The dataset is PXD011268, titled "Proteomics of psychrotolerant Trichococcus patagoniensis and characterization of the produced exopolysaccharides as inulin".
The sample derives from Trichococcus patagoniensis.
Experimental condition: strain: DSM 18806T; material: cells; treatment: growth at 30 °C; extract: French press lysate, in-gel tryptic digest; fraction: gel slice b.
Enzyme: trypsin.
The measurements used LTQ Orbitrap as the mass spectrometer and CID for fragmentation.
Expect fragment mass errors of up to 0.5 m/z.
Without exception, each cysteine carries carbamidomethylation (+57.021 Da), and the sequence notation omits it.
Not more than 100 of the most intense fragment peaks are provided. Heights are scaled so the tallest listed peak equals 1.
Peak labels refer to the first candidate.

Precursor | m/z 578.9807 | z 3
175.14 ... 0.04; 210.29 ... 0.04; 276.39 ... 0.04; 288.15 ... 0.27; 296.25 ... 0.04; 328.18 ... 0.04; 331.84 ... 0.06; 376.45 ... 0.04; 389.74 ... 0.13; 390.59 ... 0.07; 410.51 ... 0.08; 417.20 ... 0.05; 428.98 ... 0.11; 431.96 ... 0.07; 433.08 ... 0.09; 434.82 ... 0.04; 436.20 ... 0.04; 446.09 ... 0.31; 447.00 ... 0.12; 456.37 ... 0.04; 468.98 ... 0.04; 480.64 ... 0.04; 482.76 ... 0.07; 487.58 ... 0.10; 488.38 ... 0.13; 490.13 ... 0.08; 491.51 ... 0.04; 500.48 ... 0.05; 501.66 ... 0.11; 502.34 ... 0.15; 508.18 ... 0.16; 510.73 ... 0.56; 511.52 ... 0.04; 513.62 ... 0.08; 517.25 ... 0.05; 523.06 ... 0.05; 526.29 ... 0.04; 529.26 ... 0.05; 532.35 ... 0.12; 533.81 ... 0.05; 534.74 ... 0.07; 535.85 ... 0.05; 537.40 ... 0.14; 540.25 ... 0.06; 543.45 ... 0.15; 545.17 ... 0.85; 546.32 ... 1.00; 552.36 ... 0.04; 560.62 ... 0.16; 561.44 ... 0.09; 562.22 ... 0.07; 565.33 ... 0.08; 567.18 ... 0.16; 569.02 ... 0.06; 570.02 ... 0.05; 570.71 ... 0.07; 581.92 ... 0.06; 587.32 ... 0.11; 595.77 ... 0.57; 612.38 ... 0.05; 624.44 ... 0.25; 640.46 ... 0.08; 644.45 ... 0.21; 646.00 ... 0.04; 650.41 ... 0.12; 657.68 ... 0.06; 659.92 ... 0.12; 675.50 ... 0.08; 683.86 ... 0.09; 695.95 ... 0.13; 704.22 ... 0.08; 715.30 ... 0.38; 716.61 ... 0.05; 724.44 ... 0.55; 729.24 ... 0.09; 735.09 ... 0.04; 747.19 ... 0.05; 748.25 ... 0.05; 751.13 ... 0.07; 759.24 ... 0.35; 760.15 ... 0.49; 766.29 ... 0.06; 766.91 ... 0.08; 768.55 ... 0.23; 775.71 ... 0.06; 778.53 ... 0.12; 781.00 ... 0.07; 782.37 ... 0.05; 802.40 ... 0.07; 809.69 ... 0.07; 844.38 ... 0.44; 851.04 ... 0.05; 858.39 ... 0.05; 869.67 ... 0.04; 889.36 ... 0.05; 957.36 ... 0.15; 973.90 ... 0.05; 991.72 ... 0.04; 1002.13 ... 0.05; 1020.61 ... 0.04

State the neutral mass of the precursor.
1733.920 Da; that is (m/z − 1.00728) times 3.

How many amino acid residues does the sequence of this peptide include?
16 residues in total.

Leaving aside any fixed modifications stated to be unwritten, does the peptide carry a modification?
None to report.

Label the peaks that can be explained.
* 546.32 = b10²⁺
* 545.17 = y5
* 595.77 = b11²⁺
* 510.73 = b9²⁺
* 724.44 = b14²⁺
* 844.38 = y8
* 715.30 = y7
* 446.09 = b8²⁺
* 288.15 = y2
* 624.44 = b12²⁺
* 768.55 = y14²⁺
* 644.45 = y6
* 543.45 = y10²⁺
* 957.36 = y9
* 537.40 = b10-H2O²⁺
* 389.74 = b7²⁺
* 488.38 = y4
* 778.53 = b7
* 650.41 = b6
* 659.92 = b13²⁺
* 640.46 = y12²⁺
* 417.20 = y3
* 1020.61 = b9
* 328.18 = b3
* 175.14 = y1

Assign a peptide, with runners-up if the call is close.
AKQQGHQIEAVGAELR
Match probability: 0.99

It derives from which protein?
Ketol-acid reductoisomerase (NADP(+)) (ilvC, A0A2T5IKW6), residues 306 to 321.

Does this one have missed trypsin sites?
Yes, 1; the enzyme did not cut after K2.